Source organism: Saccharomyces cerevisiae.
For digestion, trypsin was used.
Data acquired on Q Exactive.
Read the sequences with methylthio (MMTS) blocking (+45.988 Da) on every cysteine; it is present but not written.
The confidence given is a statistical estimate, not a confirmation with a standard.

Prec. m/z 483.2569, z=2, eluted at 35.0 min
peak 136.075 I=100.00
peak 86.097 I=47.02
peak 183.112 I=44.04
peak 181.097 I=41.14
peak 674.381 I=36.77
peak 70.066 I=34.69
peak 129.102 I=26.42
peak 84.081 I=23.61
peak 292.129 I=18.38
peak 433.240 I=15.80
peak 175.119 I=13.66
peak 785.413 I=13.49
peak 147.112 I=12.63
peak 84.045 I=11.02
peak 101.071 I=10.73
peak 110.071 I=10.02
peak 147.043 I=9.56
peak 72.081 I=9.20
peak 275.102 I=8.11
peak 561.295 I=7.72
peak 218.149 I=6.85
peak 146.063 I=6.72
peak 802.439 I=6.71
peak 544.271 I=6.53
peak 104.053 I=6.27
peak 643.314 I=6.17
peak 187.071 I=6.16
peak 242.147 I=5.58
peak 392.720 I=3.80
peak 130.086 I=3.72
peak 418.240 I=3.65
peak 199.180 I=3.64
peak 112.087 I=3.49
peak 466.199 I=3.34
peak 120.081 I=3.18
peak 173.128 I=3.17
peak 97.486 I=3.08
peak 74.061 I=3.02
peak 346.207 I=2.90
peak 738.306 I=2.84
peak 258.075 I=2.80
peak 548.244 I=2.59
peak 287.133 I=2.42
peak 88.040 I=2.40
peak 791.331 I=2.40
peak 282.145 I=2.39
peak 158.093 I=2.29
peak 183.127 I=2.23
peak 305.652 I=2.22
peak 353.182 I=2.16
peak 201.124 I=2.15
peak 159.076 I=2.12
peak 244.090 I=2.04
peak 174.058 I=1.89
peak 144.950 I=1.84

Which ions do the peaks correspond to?
  147.11 y1 +K
  218.15 y2 +A
  346.21 y3 +Q
  433.24 y4 +S
  561.30 y5 +Q
  674.38 y6 +L
  802.44 y7 +Q
  292.13 b2 +YQ
  129.10 y1-H2O
  130.09 y1-NH3
  201.12 y2-NH3
  544.27 y5-NH3
  785.41 y7-NH3
  392.72 y7-H2O 2+
  275.10 b2-NH3
  242.15 internal-QL
  287.13 internal-SQA
  84.05 imm. Q-NH3
  84.08 imm. K-NH3
  86.10 imm. L/I
  101.07 imm. Q
  136.08 imm. Y

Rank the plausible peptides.
* YQLQSQAK 0.99

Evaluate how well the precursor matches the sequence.
That is an error of +1.5 ppm, since the calculated m/z is 483.2562.

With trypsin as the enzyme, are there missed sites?
There are none.

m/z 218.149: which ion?
m/z 218.149 corresponds to y2, i.e. the last 2 residues (AK), charge 1+.

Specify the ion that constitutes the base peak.
At m/z 136.075 the ion is imm. Y, which denotes the immonium ion of tyrosine.